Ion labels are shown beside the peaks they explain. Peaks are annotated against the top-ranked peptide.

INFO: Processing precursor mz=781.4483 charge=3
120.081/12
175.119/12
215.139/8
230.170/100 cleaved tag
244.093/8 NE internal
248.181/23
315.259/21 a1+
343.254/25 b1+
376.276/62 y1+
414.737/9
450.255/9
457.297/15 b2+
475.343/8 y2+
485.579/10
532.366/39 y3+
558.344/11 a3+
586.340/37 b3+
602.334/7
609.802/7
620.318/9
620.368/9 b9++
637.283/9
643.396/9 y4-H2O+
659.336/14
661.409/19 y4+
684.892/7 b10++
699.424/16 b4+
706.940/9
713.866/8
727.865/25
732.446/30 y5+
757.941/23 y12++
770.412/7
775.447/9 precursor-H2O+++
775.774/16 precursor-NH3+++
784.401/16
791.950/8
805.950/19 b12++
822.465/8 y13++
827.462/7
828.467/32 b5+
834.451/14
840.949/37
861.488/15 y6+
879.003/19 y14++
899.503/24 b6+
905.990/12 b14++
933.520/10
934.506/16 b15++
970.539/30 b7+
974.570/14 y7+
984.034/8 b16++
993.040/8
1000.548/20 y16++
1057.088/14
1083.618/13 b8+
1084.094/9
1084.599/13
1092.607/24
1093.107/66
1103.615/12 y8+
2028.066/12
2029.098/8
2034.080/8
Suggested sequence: (tmt)-LNEIEAALRELEAEGVK(tmt), confident, 99%
Precursor mass error: -1.2 ppm; Explained intensity: 62%; Protein match: [F-actin]-monooxygenase MICAL1 (MICAL1, Q8TDZ2); Organism: Homo sapiens; Neutral mass: 2341.323 Da; Stretches of unproven order: none

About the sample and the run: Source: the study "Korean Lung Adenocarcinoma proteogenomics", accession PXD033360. Sample organism: Homo sapiens. Cryo-pulverized tissue lysed in 8 M urea, reduced, alkylated, LysC/trypsin digested, TMT 10-plex labelled, high-pH reversed-phase fractionated (24 fractions), nanoLC C18 50 cm, 180 min gradient, Q Exactive DDA HCD. Recorded for this sample: material: lung tissue; clinical group: never-smoker lung adenocarcinoma without EGFR or ALK alteration; extract: tryptic peptides, high-pH reversed-phase fraction, global proteome; fraction: 20. Protease used: trypsin. Precursors were fragmented using HCD; instrument: Q Exactive.